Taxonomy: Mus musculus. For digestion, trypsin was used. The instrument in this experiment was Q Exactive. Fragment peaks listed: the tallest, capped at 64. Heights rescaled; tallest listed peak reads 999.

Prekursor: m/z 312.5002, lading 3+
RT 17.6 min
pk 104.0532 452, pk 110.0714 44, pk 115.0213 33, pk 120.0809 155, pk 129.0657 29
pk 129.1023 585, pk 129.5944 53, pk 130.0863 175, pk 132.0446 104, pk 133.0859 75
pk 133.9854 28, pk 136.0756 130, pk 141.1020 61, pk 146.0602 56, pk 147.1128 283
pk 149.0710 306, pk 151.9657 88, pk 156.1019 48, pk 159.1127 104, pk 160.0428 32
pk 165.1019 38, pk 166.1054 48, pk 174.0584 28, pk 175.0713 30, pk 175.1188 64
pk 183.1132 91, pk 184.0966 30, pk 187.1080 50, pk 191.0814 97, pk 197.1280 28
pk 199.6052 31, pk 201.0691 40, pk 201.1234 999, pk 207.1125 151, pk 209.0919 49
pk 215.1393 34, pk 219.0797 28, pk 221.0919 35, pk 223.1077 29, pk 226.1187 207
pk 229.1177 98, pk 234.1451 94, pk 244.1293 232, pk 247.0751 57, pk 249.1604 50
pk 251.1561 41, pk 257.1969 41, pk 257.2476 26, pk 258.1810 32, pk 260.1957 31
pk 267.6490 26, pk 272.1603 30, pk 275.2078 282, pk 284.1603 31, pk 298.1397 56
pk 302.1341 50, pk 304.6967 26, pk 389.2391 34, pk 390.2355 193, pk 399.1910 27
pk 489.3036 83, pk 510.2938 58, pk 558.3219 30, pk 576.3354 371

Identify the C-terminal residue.
K, that is, lysine.

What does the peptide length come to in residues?
Peptide length = 8 residues.

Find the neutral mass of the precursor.
934.479 Da [(m/z − 1.00728) × 3].

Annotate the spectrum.
y1+: 147.1128
y2+: 275.2078
y3+: 390.2355
y4+: 489.3036
y5+: 576.3354
b2+: 247.0751
y1-H2O+: 129.1023
y1-NH3+: 130.0863
y2-H2O+: 257.1969
y2-NH3+: 258.1810
y2-NH3++: 129.5944
y3-NH3++: 187.1080
y5-H2O+: 558.3219
a2+: 219.0797
internal-SVD: 302.1341
immonium M: 104.0532

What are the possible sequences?
1. MDLSVDKK 0.99

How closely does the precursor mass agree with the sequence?
m/z (calc) = 312.5004; error = -0.6 ppm.

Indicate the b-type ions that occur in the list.
b2.

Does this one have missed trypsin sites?
After K7; 1 in total.